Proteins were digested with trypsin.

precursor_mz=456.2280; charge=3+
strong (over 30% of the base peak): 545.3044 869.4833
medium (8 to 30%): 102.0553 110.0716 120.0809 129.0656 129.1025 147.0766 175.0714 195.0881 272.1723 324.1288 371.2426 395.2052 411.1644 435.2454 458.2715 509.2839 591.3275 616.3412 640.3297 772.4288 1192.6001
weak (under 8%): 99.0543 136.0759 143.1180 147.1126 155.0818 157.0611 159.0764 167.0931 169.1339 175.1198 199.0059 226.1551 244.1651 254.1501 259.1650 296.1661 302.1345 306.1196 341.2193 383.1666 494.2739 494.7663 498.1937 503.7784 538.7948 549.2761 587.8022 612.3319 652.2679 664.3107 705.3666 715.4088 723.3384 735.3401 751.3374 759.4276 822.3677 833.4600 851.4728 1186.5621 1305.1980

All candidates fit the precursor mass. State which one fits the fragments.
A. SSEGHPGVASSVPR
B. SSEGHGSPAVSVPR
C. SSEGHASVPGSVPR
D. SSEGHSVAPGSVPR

SSEGHPGVASSVPR (A).

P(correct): 0.99
What each peak is:
Imm-E: 102.06
Imm-H: 110.07
a2+: 147.08
int. PG: 155.08
b2-H2O+: 157.06
int. AS: 159.08
int. GH-CO: 167.09
b2+: 175.07
y1+: 175.12
int. GH: 195.09
int. PGV: 254.15
y2+: 272.17
int. EGH-H2O: 306.12
int. EGH: 324.13
y3+: 371.24
int. SEGH: 411.16
y9++: 435.25
y4+: 458.27
y10-H2O++: 494.77
b5+: 498.19
y10++: 503.78
y5+: 545.30
y12-H2O++: 587.80
y6+: 616.34
b7+: 652.27
y7+: 715.41
a8+: 723.34
b8+: 751.34
y8+: 772.43
b9+: 822.37
y9-H2O+: 851.47
y9+: 869.48
y12+: 1192.60
Likely interfering peptide: GSFDKKNPVGYR (3+), giving y3+ 395.21, y4+ 494.27, y5+ 591.33, y6+ 705.37, y7+ 833.46